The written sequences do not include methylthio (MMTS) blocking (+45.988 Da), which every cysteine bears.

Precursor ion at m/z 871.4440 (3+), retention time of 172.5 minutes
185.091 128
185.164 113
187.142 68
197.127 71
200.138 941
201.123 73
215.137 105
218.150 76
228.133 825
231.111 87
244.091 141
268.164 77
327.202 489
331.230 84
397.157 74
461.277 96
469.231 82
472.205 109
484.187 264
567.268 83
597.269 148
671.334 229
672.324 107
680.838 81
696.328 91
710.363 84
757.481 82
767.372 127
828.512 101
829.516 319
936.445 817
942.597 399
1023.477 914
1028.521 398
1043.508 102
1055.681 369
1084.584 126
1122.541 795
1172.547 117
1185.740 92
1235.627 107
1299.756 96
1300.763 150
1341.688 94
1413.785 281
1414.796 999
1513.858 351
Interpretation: AGDLDSLKDIFTTLVSPELLSTCK
Match confidence: 99%
Modifications: only the fixed ones
Calculated mass: 2611.3125 Da
Error: -0.9 ppm
Bond coverage: 12 of 23
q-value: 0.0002
Source protein: Ankyrin repeat-containing protein YAR1 (YAR1, P46683)
Location: 22-45
Observed mass: 2611.310 Da
Residues whose order the peaks leave open: A1-D3, L4-D5, S6-L7, K8-I10, F11-T13, P17-E18, T22-K24
Peak labels:
185.091 128 unknown
185.164 113 unknown
187.142 68 unknown
197.127 71 unknown
200.138 941 unknown
201.123 73 unknown
215.137 105 unknown
218.150 76 unknown
228.133 825 unknown
231.111 87 unknown
244.091 141 b3+
268.164 77 unknown
327.202 489 unknown
331.230 84 unknown
397.157 74 y3+
461.277 96 unknown
469.231 82 unknown
472.205 109 b5+
484.187 264 y4+
567.268 83 unknown
597.269 148 y5+
671.334 229 unknown
672.324 107 b7+
680.838 81 b13-NH3++
696.328 91 unknown
710.363 84 y6+
757.481 82 unknown
767.372 127 unknown
828.512 101 unknown
829.516 319 unknown
936.445 817 y8+
942.597 399 unknown
1023.477 914 y9+
1028.521 398 b10+
1043.508 102 unknown
1055.681 369 unknown
1084.584 126 unknown
1122.541 795 y10+
1172.547 117 unknown
1185.740 92 unknown
1235.627 107 y11+
1299.756 96 unknown
1300.763 150 unknown
1341.688 94 unknown
1413.785 281 unknown
1414.796 999 unknown
1513.858 351 unknown

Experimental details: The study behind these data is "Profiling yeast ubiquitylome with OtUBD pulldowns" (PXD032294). Derived from Saccharomyces cerevisiae. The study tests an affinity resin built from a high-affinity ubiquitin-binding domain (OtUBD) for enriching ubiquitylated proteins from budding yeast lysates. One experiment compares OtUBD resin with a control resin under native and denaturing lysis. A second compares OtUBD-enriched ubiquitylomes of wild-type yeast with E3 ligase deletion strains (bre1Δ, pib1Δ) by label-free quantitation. Experimental condition: material: whole cell lysate, affinity pulldown eluate; medium: YPD; time: mid-exponential phase. The protease here was trypsin. Instrument: Q Exactive.